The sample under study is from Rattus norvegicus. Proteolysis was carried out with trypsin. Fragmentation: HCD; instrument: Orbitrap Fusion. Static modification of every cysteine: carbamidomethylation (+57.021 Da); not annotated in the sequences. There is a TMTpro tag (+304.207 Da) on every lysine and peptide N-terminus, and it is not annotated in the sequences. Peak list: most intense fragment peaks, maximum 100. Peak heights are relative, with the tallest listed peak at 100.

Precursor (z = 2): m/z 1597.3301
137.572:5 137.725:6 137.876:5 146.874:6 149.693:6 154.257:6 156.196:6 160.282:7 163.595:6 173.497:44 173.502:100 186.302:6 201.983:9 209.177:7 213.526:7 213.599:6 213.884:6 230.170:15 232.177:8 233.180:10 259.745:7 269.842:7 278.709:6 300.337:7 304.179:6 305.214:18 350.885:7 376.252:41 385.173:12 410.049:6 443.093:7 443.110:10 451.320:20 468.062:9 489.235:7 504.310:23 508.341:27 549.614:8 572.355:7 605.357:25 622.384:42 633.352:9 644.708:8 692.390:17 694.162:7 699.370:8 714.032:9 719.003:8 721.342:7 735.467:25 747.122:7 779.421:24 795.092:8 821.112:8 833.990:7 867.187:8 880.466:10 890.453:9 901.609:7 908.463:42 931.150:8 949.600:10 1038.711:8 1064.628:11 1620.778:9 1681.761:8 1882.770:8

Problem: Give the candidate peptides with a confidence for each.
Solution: AQTSSEPSAEEYTLMSIDTIINGK, 0.99

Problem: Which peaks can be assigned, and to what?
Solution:
intact tag	305.214
b1	376.252
int(EPSA)	385.173
y1	451.320
b2	504.310
y2	508.341
b3	605.357
y3	622.384
b4	692.390
y4	735.467
b5	779.421
a6	880.466
b6-18	890.453
b6	908.463
y6	949.600
y7	1064.628

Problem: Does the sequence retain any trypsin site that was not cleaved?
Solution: No, none.

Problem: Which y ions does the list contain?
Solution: y1, y2, y3, y4, y6 and y7.

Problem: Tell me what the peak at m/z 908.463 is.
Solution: The signal at m/z 908.463 is annotated b6: the first 6 residues (AQTSSE), charge 1+.